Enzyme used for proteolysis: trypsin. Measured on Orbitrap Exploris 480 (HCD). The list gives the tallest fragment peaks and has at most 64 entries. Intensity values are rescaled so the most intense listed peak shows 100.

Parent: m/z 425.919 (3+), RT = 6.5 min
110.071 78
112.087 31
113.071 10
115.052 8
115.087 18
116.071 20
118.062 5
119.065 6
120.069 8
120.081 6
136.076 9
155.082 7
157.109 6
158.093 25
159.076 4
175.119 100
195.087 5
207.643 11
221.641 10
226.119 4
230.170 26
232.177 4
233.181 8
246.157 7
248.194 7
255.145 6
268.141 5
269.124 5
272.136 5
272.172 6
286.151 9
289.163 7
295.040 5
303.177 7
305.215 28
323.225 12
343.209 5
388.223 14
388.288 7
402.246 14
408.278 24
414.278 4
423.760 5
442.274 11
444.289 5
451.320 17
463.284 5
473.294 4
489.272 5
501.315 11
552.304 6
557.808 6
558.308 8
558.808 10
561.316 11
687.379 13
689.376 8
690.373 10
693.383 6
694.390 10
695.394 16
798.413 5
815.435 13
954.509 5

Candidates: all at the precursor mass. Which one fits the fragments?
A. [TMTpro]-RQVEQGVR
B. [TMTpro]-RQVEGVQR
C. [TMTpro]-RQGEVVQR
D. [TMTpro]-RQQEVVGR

C

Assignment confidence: 0.99
Interpreted peaks:
- 175.119: y1
- 303.177: y2
- 402.246: y3
- 501.315: y4
- 687.379: y6
- 815.435: y7
- 388.223: b4++
- 157.109: y1-H2O
- 158.093: y1-NH3
- 286.151: y2-NH3
- 798.413: y7-NH3
- 112.087: R-NH3 immonium
- 305.215: cleaved tag